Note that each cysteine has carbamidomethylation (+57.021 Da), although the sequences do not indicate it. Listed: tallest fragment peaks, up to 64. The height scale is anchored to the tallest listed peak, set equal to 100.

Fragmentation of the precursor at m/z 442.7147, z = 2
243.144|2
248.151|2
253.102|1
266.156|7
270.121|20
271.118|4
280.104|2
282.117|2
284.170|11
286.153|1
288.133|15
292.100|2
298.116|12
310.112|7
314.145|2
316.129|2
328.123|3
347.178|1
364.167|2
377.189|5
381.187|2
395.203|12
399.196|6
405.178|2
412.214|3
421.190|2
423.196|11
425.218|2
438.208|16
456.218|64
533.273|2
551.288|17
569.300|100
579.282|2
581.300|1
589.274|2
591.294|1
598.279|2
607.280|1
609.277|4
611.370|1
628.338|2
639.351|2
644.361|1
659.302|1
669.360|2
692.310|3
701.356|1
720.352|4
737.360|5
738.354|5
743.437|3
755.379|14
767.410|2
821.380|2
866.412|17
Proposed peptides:
- EWLGDHK 99%
Elemental formula: C40H57N11O12
Matched intensity: 67%
Neutral mass: 883.415 Da
Order taken from the database: H6-K7
Fragment annotation: y2 = 284.170; y3 = 399.196; y4 = 456.218; y5 = 569.300; y6 = 755.379; b2 = 316.129; y3-H2O = 381.187; y4-H2O = 438.208; y5-H2O = 551.288; y6-NH3 = 738.354; b2-H2O = 298.116; a2 = 288.133; int. GDH = 310.112; int. LGDH = 423.196

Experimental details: Digestion protease: trypsin. MS used: timsTOF Pro.